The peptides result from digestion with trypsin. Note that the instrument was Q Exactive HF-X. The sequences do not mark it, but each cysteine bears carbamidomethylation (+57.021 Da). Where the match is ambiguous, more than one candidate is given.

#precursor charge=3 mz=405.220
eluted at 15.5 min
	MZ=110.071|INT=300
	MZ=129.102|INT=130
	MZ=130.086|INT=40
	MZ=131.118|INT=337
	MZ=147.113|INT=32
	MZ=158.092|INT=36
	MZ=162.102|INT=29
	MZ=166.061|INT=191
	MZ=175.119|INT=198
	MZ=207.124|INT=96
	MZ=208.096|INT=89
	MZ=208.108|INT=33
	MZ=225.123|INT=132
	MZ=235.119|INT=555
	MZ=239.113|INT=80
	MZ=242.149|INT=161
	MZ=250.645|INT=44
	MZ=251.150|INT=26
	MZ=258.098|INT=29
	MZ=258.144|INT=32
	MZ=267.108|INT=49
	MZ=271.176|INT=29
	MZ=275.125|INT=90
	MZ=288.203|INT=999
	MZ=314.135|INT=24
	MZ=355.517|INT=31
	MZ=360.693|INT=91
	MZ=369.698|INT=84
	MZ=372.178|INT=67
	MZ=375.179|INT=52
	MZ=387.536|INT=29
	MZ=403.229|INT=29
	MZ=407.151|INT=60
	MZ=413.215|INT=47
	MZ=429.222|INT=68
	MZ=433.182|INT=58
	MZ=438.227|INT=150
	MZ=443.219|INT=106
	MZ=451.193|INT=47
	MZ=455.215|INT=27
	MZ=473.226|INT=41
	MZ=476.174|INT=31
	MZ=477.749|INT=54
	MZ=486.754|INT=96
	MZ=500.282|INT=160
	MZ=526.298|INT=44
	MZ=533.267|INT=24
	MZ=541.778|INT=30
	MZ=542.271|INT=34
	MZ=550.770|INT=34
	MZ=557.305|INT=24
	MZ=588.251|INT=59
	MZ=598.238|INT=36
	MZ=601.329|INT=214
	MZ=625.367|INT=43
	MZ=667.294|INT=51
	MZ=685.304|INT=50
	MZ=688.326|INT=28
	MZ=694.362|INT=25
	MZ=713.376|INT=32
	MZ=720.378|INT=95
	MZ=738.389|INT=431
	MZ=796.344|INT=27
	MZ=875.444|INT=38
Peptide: IQPHHTPDLR (99%)
Elemental formula: C53H84N18O15
Calculated monoisotopic mass: 1212.6364 Da
Intensity explained: 71%
Backbone bonds with an ion: 8 of 9
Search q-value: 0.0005
Precursor neutral mass: 1212.638 Da
Order not fixed by the main ion series: I1-Q2
Assignments: 110.07 immonium H; 158.09 y1-17; 175.12 y1; 207.12 int(PH-28); 225.12 b2-17; 235.12 int(PH); 239.11 int(HT); 242.15 b2; 250.65 y4^2+; 271.18 y2-17; 275.13 int(HH); 288.20 y2; 314.14 int(TPD); 360.69 y6-18^2+; 369.70 y6^2+; 372.18 int(PHH); 403.23 y3; 429.22 y7-18^2+; 438.23 y7^2+; 451.19 int(HTPD); 455.22 b8-17^2+; 473.23 int(PHHT); 477.75 y8-18^2+; 486.75 y8^2+; 500.28 y4; 541.78 y9-18^2+; 542.27 y9-17^2+; 601.33 y5; 685.30 int(PHHTPD); 720.38 y6-18; 738.39 y6; 875.44 y7